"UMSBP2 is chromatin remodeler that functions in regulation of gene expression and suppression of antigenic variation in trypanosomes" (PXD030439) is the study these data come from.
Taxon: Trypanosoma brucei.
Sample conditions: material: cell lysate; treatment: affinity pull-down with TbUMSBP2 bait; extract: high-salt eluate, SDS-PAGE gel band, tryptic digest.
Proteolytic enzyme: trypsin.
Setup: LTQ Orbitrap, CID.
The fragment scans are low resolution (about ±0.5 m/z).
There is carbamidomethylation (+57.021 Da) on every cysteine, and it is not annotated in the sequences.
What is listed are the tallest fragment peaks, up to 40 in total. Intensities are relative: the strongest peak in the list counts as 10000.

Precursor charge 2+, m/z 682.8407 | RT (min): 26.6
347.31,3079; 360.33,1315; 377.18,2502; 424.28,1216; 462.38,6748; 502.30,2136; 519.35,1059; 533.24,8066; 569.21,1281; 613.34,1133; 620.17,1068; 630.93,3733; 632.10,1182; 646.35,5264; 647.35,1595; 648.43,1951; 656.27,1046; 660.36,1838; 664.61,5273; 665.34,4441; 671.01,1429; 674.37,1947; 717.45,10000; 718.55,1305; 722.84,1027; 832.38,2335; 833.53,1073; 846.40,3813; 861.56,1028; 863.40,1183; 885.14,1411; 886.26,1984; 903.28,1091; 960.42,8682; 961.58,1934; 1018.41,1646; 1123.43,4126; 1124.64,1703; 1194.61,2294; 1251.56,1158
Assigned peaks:
  347.31 y3 +AEK
  462.38 y4 +D
  533.24 y5 +A
  646.35 y6 +L
  717.45 y7 +A
  846.40 y8 +E
  960.42 y9 +N
  1123.43 y10 +Y
  1194.61 y11 +A
  1251.56 y12 +G
  519.35 b5
  648.43 b6 +E
  832.38 b8 +AL
  903.28 b9 +A
  1018.41 b10 +D
  502.30 b5-17
  377.18 a4
  647.35 y6+i
  718.55 y7+i
  833.53 b8+i
  961.58 y9+i
Peptide call: LGAYNEALADAEK
Est. probability: 0.99
Mods: none
Chemical formula: C59H93N15O22
Monoisotopic mass: 1363.6620 Da
Explained intensity: 67%
Bonds covered: 10 of 12
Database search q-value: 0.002
Organism: Trypanosoma brucei
Measured neutral mass: 1363.667 Da
Order not fixed by the main ion series: A11-K13